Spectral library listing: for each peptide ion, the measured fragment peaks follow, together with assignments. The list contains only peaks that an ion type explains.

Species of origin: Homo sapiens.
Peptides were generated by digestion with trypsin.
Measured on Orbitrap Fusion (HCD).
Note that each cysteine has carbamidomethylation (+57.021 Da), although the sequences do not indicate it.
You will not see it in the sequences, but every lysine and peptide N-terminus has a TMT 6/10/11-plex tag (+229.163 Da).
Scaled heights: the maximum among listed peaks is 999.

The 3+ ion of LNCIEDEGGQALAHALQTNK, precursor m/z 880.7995
  (110.071 : 419) (immonium H)
  (181.108 : 124) (int(AH-CO))
  (209.103 : 195) (int(AH))
  (230.170 : 609) (intact tag)
  (343.255 : 120) (b1)
  (376.276 : 245) (y1)
  (490.319 : 252) (y2)
  (520.807 : 343) (y7++)
  (556.325 : 120) (y8++)
  (591.367 : 540) (y3)
  (617.328 : 142) (b3)
  (719.425 : 523) (y4)
  (832.510 : 999) (y5)
  (869.426 : 403) (b14++)
  (875.124 : 356) (precursor-NH3+++)
  (903.547 : 958) (y6)
  (904.945 : 390) (b15++)
  (961.487 : 137) (b16++)
  (974.483 : 488) (b6)
  (1040.607 : 605) (y7)
  (1083.552 : 127) (y18-H2O++)
  (1103.524 : 297) (b7)
  (1111.646 : 414) (y8)
  (1160.549 : 163) (b8)
  (1217.565 : 236) (b9)
  (1345.625 : 211) (b10)
  (1416.655 : 364) (b11)
  (1529.749 : 306) (b12)
  (1600.782 : 584) (b13)
Match probability: 99%

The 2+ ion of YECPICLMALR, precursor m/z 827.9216
  (133.042 : 104) (immonium C(cam))
  (136.075 : 106) (immonium Y)
  (158.092 : 100) (y1-NH3)
  (175.119 : 434) (y1)
  (230.170 : 999) (intact tag)
  (365.238 : 156) (a1)
  (494.280 : 118) (a2)
  (522.276 : 437) (b2)
  (654.309 : 109) (a3)
  (682.309 : 336) (b3)
  (892.444 : 225) (b5)
  (973.532 : 296) (y8)
  (1052.476 : 210) (b6)
  (1133.564 : 386) (y9)
  (1165.554 : 108) (b7)
  (1166.555 : 125) (b7 isotope)
  (1262.607 : 310) (y10)
  (1296.595 : 136) (b8)
  (1367.635 : 119) (b9)
Match probability: 99%

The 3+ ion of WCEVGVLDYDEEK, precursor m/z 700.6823
  (136.076 : 370) (immonium Y)
  (159.092 : 159) (immonium W)
  (229.118 : 119) (int(EV))
  (230.170 : 517) (intact tag)
  (251.103 : 154) (int(DY-CO))
  (279.097 : 115) (int(DY))
  (376.275 : 953) (y1)
  (487.309 : 73) (y2-H2O)
  (505.319 : 396) (y2)
  (616.351 : 91) (y3-H2O)
  (634.362 : 463) (y3)
  (705.322 : 405) (b3)
  (749.388 : 582) (y4)
  (804.392 : 280) (b4)
  (861.413 : 999) (b5)
  (912.452 : 310) (y5)
  (932.488 : 175) (a6)
  (960.481 : 646) (b6)
  (1027.476 : 338) (y6)
  (1073.562 : 142) (b7)
  (1140.561 : 91) (y7)
  (1188.594 : 343) (b8)
Match probability: 99%

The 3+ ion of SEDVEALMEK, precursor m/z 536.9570
  (102.055 : 140) (immonium E)
  (104.053 : 226) (immonium M)
  (230.170 : 181) (intact tag)
  (376.276 : 999) (y1)
  (487.307 : 52) (y2-H2O)
  (505.319 : 537) (y2)
  (561.272 : 292) (b3)
  (636.359 : 494) (y3)
  (660.341 : 236) (b4)
  (749.449 : 110) (y4)
  (761.389 : 38) (a5)
  (789.384 : 519) (b5)
  (820.483 : 42) (y5)
  (860.428 : 924) (b6)
  (973.505 : 144) (b7)
Match probability: 99%

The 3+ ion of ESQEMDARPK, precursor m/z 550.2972
  (228.145 : 18) (int(AR))
  (230.170 : 96) (intact tag)
  (237.168 : 47) (y2++)
  (331.219 : 60) (a1)
  (350.737 : 999) (y4++)
  (359.213 : 40) (b1)
  (376.275 : 38) (y1)
  (446.247 : 46) (b2)
  (473.329 : 261) (y2)
  (473.771 : 58) (y6++)
  (544.296 : 18) (precursor-H2O+++)
  (544.629 : 31) (precursor-H2O+++ isotope)
  (574.304 : 37) (b3)
  (588.779 : 58) (b8++)
  (612.404 : 17) (y3-NH3)
  (645.837 : 62) (y9++)
  (675.354 : 26) (a4)
  (703.346 : 126) (b4)
  (798.470 : 16) (y5-NH3)
  (834.384 : 33) (b5)
  (949.414 : 563) (b6)
  (1020.453 : 16) (b7)
Match probability: 99%